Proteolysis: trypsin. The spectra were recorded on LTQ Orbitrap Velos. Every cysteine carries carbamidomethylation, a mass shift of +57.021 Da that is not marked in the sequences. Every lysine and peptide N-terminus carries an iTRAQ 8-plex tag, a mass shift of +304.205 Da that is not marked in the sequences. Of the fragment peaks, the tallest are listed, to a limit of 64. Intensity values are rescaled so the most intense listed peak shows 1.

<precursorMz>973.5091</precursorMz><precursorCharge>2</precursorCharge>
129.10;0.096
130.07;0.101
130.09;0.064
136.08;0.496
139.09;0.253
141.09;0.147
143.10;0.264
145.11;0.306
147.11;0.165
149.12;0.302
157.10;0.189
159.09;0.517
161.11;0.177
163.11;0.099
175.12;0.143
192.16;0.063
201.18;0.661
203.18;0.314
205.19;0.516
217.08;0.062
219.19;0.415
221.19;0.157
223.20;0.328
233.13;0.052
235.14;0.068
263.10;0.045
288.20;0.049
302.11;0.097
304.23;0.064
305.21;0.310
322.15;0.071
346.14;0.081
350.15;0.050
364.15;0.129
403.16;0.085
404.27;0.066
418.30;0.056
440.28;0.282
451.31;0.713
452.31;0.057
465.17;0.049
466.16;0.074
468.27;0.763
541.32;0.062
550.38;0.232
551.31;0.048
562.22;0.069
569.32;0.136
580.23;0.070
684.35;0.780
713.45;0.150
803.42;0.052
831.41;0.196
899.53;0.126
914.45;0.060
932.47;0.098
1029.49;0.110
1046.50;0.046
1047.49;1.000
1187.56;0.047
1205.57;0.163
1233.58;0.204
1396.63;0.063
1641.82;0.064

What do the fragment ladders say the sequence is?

The precursor appears at m/z 973.5091 with charge 2+; its neutral mass is 1945.004 Da.

The y series goes from the C-terminus, and its starting value is water plus a proton (19.018):
y1 451.31: +432.29 = K(+304.21)
y2 550.38: +99.07 = V
y3 713.45: +163.07 = Y
y4 899.53: +186.08 = W
Remaining mass between the last y ion and MH+: 1046.48 = a gap that this step does not resolve

Series: b; read from: N-terminus; start: a proton (1.007):
b1 468.27: +467.26 = Y with the terminal +304.21
b2 569.32: +101.05 = T
b3 684.35: +115.03 = D
b4 831.41: +147.06 = F
b5 932.47: +101.06 = T
b6 1047.49: +115.02 = D
b7 1233.58: +186.09 = W
b8 1396.63: +163.05 = Y
Remainder from the last b ion to MH+ minus water: 531.37 = a gap that fits K(+304.21) + V (order open)

The spectrum matches YTDFTDWYVK, whose calculated mass is 1945.008 Da.

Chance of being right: 99%
Assignments: b6 (1047.49), b3 (684.35), b1 (468.27), y1 (451.31), imm W (159.09), imm Y (136.08), intact tag (305.21), a1 (440.28), y2 (550.38), b7 (1233.58), b4 (831.41), a7 (1205.57), y3 (713.45), b2 (569.32), internal TDF (364.15), y4 (899.53), b6-H2O (1029.49), b5 (932.47), internal TDW (403.16), internal TDF-H2O (346.14), b8 (1396.63), a2 (541.32), internal TD (217.08), b5-H2O (914.45), a4 (803.42), b2-H2O (551.31), internal DF (263.10)